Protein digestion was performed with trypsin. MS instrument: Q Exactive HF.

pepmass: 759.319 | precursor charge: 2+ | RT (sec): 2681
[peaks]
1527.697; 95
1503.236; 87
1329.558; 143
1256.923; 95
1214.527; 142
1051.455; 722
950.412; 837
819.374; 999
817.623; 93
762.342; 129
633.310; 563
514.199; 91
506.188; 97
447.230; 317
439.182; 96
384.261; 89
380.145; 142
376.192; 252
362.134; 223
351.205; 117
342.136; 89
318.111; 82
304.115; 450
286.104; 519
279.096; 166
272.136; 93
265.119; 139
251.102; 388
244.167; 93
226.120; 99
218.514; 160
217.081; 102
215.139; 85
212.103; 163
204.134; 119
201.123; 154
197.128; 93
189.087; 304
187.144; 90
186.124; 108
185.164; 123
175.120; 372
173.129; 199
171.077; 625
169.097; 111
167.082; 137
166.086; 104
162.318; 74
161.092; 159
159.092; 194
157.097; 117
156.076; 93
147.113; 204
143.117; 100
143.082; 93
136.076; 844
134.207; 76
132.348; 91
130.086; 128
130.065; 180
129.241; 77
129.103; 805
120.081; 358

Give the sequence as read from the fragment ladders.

The precursor m/z of 759.319 at charge 2+ translates to a neutral mass of 1516.623 Da.

y series read C-terminus first; origin at water plus a proton (19.018):
y1 175.120: +156.102 = R
y3 376.192: +201.072 = tentatively N + S, order unknown
y4 447.230: +71.038 = A
y5 633.310: +186.080 = W
y6 762.342: +129.032 = E
y7 819.374: +57.032 = G
y8 950.412: +131.038 = M
y9 1051.455: +101.043 = T
y10 1214.527: +163.072 = Y
y11 1329.558: +115.031 = D
Gap between the last y ion and the whole peptide (MH+): 188.07 = tentatively G + M, or S + T, order unknown

b fragments, read from the N-terminus, starting with one proton (1.007):
b2 189.087: +188.080 = tentatively G + M, or S + T, order unknown
b3 304.115: +115.028 = D

Putting the steps together: (188.080 Da)DYTMGEWA(201.072 Da)R. This is not a full sequence.

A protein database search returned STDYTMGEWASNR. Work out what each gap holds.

The gap of 188.080 is ST, calculated 188.080.
The gap of 201.072 is SN, calculated 201.075.
Whole peptide: calculated 1516.625 Da, measured 1516.623.

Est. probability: 0.99
Peak identities: 136.076 (Imm-Y) | 159.092 (Imm-W) | 161.092 (a2) | 171.077 (b2-H2O) | 175.120 (y1) | 189.087 (b2) | 217.081 (internal TD) | 251.102 (internal DY-CO) | 265.119 (internal YT) | 272.136 (y2-NH3) | 279.096 (internal DY) | 286.104 (b3-H2O) | 304.115 (b3) | 318.111 (internal MGE) | 362.134 (internal TDY-H2O) | 376.192 (y3) | 380.145 (internal TDY) | 447.230 (y4) | 633.310 (y5) | 762.342 (y6) | 819.374 (y7) | 950.412 (y8) | 1051.455 (y9) | 1214.527 (y10) | 1329.558 (y11)